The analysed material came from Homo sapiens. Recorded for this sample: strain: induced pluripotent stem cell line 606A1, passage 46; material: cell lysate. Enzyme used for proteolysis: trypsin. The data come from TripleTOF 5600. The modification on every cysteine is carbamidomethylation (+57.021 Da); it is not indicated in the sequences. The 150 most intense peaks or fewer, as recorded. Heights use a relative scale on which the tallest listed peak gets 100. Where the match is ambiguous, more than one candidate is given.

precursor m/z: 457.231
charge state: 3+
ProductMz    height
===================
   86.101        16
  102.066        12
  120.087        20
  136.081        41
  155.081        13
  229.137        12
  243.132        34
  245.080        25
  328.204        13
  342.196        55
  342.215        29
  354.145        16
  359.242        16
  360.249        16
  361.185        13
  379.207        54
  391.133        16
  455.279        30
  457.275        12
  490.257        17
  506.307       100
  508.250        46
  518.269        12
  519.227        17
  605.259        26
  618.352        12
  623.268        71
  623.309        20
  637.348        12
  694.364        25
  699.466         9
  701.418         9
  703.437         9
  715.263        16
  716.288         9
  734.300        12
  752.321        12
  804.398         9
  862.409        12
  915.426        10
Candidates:
#1 IEVLYEDEGFR | highly likely
Formula: C62H92N14O21
Calculated monoisotopic mass: 1368.6561 Da
Intensity explained: 40%
Source protein: 26S proteasome non-ATPase regulatory subunit 1 (PSMD1, Q99460)
Protein positions: 45-55
Species: Homo sapiens
Observed mass: 1368.671 Da
Order taken from the database: I1-E2, G9-R11
Labelled peaks: {"243.132": "b2", "342.196": "b3", "379.207": "y3", "455.279": "b4", "508.250": "y4", "605.259": "y5-H2O", "618.352": "b5", "623.268": "y5", "734.300": "y6-H2O", "752.321": "y6", "862.409": "b7"}